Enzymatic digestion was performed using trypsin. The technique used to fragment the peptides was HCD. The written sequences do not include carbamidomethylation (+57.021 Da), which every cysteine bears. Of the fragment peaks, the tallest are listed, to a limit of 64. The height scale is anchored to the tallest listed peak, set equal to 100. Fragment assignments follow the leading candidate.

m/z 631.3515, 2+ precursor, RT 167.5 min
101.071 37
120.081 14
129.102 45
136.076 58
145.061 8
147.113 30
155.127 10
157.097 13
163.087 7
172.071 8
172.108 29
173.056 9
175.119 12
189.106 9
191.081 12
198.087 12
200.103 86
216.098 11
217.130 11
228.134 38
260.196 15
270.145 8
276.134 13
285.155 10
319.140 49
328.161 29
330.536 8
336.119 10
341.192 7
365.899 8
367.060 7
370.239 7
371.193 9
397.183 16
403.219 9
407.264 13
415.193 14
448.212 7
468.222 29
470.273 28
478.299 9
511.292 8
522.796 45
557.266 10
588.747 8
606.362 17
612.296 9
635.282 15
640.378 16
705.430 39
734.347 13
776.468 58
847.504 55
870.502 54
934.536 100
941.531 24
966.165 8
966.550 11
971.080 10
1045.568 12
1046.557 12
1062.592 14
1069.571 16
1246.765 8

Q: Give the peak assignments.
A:
mz,ion
147.113,y1
260.196,y2
407.264,y3
478.299,y4
606.362,y5
705.430,y6
776.468,y7
847.504,y8
934.536,y9
1062.592,y10
200.103,b2
328.161,b3
415.193,b4
557.266,b6
129.102,y1-18
1045.568,y10-17
522.796,y10-18(2+)
397.183,b4-18
468.222,b5-18
172.108,a2
198.087,int. QS-18
216.098,int. QS
228.134,int. VQ
101.071,immonium Q
120.081,immonium F

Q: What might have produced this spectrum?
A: (carb)-GVQSAAVQAFLK
Posterior probability: 99%
Competing matches: none found

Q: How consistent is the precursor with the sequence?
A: A theoretical m/z of 631.3486 puts the error at +4.6 ppm.